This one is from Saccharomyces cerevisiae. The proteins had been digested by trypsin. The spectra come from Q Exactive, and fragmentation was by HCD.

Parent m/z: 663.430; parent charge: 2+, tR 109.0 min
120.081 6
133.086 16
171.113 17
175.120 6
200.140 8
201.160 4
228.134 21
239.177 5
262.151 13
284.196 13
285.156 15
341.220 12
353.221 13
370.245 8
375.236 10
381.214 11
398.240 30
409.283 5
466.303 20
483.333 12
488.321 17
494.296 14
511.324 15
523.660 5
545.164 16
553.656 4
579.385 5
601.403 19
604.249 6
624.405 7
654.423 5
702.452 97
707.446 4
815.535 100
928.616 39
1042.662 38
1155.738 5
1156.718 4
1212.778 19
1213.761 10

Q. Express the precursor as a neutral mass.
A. 1324.845 Da. Working: subtract the proton mass 1.00728 from the m/z, then multiply by 2.

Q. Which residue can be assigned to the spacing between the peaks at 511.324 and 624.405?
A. Gap of 113.081 observed, consistent with residue mass 113.084 for leucine or isoleucine (L/I).

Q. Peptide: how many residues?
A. It contains 12 residues.

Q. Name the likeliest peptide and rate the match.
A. {"IGLNLITILISR": 0.99}

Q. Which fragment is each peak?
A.
- 175.120: y1
- 262.151: y2
- 375.236: y3
- 488.321: y4
- 601.403: y5
- 702.452: y6
- 815.535: y7
- 928.616: y8
- 1042.662: y9
- 1155.738: y10
- 1212.778: y11
- 171.113: b2
- 284.196: b3
- 398.240: b4
- 511.324: b5
- 624.405: b6
- 381.214: b4-NH3
- 494.296: b5-NH3
- 707.446: b7-H2O
- 370.245: a4
- 483.333: a5
- 654.423: p-H2O++
- 200.140: LN-CO internal
- 228.134: LN internal
- 285.156: GLN internal
- 341.220: LNL internal

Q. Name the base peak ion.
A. m/z 815.535 represents y7, namely the last 7 residues (ITILISR), charge 1+.

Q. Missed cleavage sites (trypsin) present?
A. It has none.